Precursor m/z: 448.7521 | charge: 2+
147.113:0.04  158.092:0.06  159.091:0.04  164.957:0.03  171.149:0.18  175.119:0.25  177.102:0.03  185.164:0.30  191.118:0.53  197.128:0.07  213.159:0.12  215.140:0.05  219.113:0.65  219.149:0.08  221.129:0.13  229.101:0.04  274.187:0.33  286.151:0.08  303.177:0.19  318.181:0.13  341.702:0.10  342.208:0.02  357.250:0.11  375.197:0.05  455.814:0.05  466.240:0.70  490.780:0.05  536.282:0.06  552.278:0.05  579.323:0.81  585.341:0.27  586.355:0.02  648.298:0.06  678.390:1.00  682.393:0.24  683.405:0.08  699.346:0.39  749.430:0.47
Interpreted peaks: y1-NH3 = 158.092; y1 = 175.119; internal-VL-CO = 185.164; a2 = 191.118; internal-VL = 213.159; b2 = 219.113; y3-NH3 = 286.151; y3 = 303.177; b3 = 318.181; y4 = 466.240; y5 = 579.323; y6 = 678.390; y7 = 749.430
Suggested sequence: FAVLYGAR
ID confidence: firm
Calculated mass: 895.4916 Da
Share of listed intensity explained: 67%
Cleavages seen: 6 of 7
Measured neutral mass: 895.490 Da
Order not shown by the fragments: G6-A7

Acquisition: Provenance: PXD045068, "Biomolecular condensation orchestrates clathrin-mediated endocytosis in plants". Source species: Arabidopsis thaliana. The sample: strain: PSB-D; material: cell suspension culture. Digestion: trypsin. Tandem mass spectra were obtained on Q Exactive.